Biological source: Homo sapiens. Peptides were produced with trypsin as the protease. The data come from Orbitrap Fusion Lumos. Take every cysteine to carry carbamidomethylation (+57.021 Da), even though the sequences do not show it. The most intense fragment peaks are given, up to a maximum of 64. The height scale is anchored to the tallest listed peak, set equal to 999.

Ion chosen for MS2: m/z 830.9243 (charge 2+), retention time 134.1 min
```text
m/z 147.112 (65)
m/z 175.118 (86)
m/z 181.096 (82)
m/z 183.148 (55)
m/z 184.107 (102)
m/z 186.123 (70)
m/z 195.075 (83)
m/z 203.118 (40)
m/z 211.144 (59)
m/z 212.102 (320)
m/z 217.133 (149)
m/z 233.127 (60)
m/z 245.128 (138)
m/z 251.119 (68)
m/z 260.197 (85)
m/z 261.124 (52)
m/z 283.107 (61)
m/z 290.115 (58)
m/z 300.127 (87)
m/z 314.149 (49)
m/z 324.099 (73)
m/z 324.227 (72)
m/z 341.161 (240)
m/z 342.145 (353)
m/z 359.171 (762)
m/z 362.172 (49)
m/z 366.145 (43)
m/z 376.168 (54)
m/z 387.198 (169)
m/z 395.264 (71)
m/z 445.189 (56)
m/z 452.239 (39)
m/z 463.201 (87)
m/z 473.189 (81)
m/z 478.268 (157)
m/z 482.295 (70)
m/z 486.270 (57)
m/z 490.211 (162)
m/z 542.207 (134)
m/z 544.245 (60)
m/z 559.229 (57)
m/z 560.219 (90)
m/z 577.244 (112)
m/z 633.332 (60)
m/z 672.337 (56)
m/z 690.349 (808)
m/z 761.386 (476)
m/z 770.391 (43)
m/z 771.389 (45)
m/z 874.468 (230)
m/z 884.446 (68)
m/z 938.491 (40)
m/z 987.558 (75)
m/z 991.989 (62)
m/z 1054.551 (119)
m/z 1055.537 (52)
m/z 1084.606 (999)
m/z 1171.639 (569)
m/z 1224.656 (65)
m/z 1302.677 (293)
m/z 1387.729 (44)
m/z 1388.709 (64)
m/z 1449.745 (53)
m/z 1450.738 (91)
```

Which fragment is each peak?
147.11 y1
183.15 internal-PL-CO
184.11 a2
195.08 b2-NH3
211.14 internal-PL
212.10 b2
217.13 internal-PF-CO
245.13 internal-PF
260.20 y2
324.23 internal-PLL
341.16 b3-H2O
342.15 b3-NH3
359.17 b3
366.15 internal-FMS
376.17 internal-PFM
395.26 internal-PLLA
463.20 internal-PFMS
473.19 b4-NH3
478.27 y4
490.21 b4
544.25 internal-PDSML
559.23 b5-H2O
560.22 b5-NH3
577.24 b5
672.34 y6-H2O
690.35 y6
761.39 y7
874.47 y8
987.56 y9
1084.61 y10
1171.64 y11
1302.68 y12
1449.75 y13
1450.74 y13 isotope

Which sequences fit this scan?
NPFMSPLLAPDSMLK - 99%
Probable second peptide in the scan: YCGKPYTYAYGLGLNHFVPDR [z=3] - y1 175.12, b2 324.10, y3 387.20, y4 486.27, y5 633.33, y6 770.39